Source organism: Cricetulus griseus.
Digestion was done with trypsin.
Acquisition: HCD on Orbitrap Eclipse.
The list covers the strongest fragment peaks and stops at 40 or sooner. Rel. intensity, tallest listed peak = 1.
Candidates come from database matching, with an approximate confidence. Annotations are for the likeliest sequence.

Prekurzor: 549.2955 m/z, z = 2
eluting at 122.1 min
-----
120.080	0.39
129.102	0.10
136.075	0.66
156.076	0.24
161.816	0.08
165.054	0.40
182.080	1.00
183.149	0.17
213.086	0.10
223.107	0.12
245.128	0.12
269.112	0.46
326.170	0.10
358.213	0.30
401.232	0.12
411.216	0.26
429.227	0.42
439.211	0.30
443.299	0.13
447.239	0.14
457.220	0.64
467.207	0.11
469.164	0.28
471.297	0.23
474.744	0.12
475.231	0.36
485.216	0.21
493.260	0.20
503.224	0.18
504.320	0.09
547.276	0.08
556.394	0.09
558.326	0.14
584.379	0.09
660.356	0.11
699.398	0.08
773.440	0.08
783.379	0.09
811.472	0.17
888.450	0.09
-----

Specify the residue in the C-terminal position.
Tyrosine (Y)

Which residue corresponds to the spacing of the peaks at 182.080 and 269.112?
The gap is 87.032, which matches serine (S), residue mass 87.032.

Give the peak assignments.
120.08 [immonium F]; 136.08 [immonium Y]; 182.08 [y1]; 183.15 [a2]; 269.11 [y2]; 358.21 [b3]; 443.30 [a4]; 471.30 [b4]; 558.33 [internal-PFLLS]; 584.38 [b5]; 811.47 [b8-H2O]

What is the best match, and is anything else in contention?
IPFLLSGTSY, probability 99%